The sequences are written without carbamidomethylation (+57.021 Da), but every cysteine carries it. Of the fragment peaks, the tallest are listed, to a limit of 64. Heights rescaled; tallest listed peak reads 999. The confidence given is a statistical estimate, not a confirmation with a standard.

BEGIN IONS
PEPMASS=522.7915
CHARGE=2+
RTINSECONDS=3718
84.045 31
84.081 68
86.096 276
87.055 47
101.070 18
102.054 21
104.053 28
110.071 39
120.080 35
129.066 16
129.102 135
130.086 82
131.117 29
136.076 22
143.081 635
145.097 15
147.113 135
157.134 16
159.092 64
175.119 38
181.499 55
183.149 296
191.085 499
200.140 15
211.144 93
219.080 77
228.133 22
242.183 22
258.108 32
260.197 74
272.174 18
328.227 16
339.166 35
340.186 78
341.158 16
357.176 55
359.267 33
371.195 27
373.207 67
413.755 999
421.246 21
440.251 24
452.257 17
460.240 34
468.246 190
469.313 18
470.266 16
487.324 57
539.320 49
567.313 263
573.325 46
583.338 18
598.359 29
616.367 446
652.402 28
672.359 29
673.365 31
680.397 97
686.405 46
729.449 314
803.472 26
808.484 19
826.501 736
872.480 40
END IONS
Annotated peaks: 84.045: immonium E-H2O | 84.081: immonium K-NH3 | 86.096: immonium L/I | 101.070: immonium Q | 102.054: immonium E | 104.053: immonium M | 129.102: y1-H2O | 130.086: y1-NH3 | 147.113: y1 | 183.149: PI-CO internal | 191.085: a2 | 200.140: QV-CO internal | 211.144: PI internal | 219.080: b2 | 228.133: QV internal | 258.108: EQ internal | 260.197: y2 | 339.166: EQV-H2O internal | 340.186: PIE internal | 357.176: EQV internal | 359.267: y3 | 371.195: IEQ internal | 413.755: y7^2 | 468.246: PIEQ internal | 469.313: y4-H2O | 470.266: y8-H2O^2 | 487.324: y4 | 567.313: PIEQV internal | 598.359: y5-H2O | 616.367: y5 | 680.397: PIEQVL internal | 729.449: y6 | 826.501: y7
Shortlist:
  SMPIEQVLK, probability 0.99
PTMs: none; Formula: C46H81N11O14S; Calculated monoisotopic mass: 1043.5685 Da; Share of listed intensity explained: 77%; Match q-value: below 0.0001; Protein match: Rhoptry neck protein RON8 (RON8, S8F1T4); Taxon: Toxoplasma gondii; Measured neutral mass: 1043.568 Da; Order taken from the database: S1-M2

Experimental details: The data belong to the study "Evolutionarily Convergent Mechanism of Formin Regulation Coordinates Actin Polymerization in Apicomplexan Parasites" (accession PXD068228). This sample is of Toxoplasma gondii ME49 origin. Conditions of this sample: strain: ME49; extract: in-gel tryptic digest. The peptides come from proteins digested with trypsin. Instrument: Orbitrap Eclipse.